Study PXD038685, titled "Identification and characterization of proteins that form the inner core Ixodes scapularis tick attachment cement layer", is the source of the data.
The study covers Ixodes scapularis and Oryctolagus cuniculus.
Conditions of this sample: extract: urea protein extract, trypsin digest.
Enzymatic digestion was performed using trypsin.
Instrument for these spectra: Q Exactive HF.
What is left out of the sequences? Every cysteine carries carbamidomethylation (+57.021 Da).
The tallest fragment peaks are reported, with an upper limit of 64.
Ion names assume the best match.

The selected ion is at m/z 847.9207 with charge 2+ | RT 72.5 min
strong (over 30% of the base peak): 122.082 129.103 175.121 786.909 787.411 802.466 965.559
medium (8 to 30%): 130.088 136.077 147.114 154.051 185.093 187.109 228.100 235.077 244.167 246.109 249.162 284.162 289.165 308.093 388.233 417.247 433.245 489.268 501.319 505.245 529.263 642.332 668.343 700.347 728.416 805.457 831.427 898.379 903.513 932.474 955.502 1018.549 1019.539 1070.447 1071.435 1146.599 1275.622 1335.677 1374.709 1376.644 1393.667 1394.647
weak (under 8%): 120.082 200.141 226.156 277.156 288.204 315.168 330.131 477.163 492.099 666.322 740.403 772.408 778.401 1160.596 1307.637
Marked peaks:
immonium F: 120.082
y1: 175.121
b2-H2O: 185.093
b3-H2O: 284.162
y2: 289.165
y3: 388.233
y4: 501.319
y7: 802.466
y8: 903.513
y9: 1018.549
y10: 1146.599
y12-NH3: 1376.644
y12: 1393.667
Plausible peptides: {"TTVSCQDTPGFIVNR": 0.99}
Modifications: only the fixed ones
Calculated mass: 1693.8094 Da
Error: +10.3 ppm
Matched intensity: 25%